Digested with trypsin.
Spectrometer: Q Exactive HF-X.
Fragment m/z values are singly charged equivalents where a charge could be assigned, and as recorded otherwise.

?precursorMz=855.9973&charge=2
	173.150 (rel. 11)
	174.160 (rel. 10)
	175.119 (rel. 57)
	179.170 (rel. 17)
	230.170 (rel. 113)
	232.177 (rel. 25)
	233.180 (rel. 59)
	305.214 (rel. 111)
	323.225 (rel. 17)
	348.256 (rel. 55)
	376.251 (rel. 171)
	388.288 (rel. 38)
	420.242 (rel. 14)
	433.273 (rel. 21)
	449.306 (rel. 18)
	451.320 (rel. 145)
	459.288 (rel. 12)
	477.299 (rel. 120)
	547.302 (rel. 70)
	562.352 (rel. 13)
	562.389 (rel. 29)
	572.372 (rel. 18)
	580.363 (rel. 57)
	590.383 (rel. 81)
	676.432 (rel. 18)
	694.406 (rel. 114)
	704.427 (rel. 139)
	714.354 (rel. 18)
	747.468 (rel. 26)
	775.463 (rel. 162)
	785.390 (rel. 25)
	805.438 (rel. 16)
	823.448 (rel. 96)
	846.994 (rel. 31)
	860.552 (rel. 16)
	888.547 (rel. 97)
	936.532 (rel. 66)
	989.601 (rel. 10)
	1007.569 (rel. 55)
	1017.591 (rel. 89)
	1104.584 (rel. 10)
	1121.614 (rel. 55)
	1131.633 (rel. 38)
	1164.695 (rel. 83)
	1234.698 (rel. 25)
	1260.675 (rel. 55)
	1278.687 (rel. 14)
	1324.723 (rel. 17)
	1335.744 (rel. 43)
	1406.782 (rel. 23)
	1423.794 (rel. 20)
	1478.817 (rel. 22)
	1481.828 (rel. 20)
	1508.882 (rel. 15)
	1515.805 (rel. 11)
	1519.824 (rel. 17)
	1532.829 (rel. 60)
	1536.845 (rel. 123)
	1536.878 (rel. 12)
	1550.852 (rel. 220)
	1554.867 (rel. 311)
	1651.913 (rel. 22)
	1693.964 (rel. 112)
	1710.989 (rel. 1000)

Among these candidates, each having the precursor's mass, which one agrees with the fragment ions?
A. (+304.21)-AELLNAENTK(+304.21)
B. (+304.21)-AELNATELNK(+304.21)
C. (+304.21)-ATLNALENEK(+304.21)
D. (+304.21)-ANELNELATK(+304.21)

Option C. Matched b and y ions by option: 5 for A, 5 for B, 18 for C and 5 for D.

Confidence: high, 99%
Identified fragments: intact tag at 305.214; a1+ at 348.256; b1+ at 376.251; a2+ at 449.306; y1+ at 451.320; b2-H2O+ at 459.288; b2+ at 477.299; y2-H2O+ at 562.352; a3+ at 562.389; b3-H2O+ at 572.372; y2+ at 580.363; b3+ at 590.383; a4+ at 676.432; y3+ at 694.406; b4+ at 704.427; a5+ at 747.468; b5+ at 775.463; y4-H2O+ at 805.438; y4+ at 823.448; prec-H2O++ at 846.994; a6+ at 860.552; b6+ at 888.547; y5+ at 936.532; a7+ at 989.601; y6+ at 1007.569; b7+ at 1017.591; y7-NH3+ at 1104.584; y7+ at 1121.614; b8+ at 1131.633; y8+ at 1234.698; b9+ at 1260.675; y9+ at 1335.744; prec+ at 1710.989